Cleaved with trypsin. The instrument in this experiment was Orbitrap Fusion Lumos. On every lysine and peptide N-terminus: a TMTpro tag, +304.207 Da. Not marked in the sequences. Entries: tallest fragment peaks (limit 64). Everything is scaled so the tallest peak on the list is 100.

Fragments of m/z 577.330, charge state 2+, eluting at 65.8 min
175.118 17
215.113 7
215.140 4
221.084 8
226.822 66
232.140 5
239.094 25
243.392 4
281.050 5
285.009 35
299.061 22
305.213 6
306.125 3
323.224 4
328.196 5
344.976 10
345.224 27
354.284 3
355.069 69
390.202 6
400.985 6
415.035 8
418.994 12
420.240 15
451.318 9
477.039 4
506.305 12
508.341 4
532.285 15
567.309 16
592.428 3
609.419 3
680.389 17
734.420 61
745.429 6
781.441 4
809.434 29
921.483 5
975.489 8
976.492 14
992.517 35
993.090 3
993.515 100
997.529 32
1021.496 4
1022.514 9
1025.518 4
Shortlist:
1. DFIEIGR (prob. 0.99)
Molecular formula: C46[13C]7H85N11[15N]2O15 | Intensity explained: 28%
Peak assignments:
175.118 17 y1
215.113 7 y2-NH3
215.140 4 unknown
221.084 8 unknown
226.822 66 unknown
232.140 5 y2
239.094 25 unknown
243.392 4 unknown
281.050 5 unknown
285.009 35 unknown
299.061 22 unknown
305.213 6 tag ion
306.125 3 unknown
323.224 4 unknown
328.196 5 y3-NH3
344.976 10 unknown
345.224 27 y3
354.284 3 unknown
355.069 69 unknown
390.202 6 internal-FIE
400.985 6 unknown
415.035 8 unknown
418.994 12 unknown
420.240 15 b1
451.318 9 unknown
477.039 4 unknown
506.305 12 unknown
508.341 4 unknown
532.285 15 unknown
567.309 16 b2
592.428 3 unknown
609.419 3 unknown
680.389 17 b3
734.420 61 y6
745.429 6 unknown
781.441 4 a4
809.434 29 b4
921.483 5 unknown
975.489 8 unknown
976.492 14 unknown
992.517 35 unknown
993.090 3 unknown
993.515 100 unknown
997.529 32 unknown
1021.496 4 unknown
1022.514 9 unknown
1025.518 4 unknown